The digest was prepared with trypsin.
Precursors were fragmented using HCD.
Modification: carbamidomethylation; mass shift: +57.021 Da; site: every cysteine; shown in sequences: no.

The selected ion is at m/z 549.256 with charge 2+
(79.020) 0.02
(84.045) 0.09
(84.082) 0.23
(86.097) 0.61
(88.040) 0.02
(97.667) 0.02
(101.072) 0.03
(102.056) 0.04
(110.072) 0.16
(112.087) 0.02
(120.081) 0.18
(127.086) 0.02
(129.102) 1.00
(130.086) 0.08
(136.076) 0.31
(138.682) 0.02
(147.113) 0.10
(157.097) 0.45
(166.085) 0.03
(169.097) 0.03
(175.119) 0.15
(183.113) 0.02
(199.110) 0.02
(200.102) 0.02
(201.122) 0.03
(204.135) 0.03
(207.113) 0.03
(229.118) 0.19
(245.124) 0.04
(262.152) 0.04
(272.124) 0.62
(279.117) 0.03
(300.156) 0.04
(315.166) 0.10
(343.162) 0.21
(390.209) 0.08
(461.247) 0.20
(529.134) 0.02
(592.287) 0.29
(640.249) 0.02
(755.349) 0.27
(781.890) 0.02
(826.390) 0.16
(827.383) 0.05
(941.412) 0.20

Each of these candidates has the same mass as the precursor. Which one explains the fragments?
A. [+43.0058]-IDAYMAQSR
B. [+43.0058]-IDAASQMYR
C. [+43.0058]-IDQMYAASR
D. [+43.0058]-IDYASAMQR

It's A: [+43.0058]-IDAYMAQSR. Count of matched b and y ions: 11 for A, 7 for B, 6 for C and 6 for D.

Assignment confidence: 0.99
Fragment matches: 84.05 [Imm-Q-NH3]; 86.10 [Imm-L/I]; 88.04 [Imm-D]; 101.07 [Imm-Q]; 112.09 [Imm-R-NH3]; 129.10 [a1]; 136.08 [Imm-Y]; 157.10 [b1]; 175.12 [y1]; 200.10 [internal AQ]; 245.12 [y2-NH3]; 262.15 [y2]; 272.12 [b2]; 315.17 [a3]; 343.16 [b3]; 390.21 [y3]; 461.25 [y4]; 592.29 [y5]; 755.35 [y6]; 826.39 [y7]; 941.41 [y8]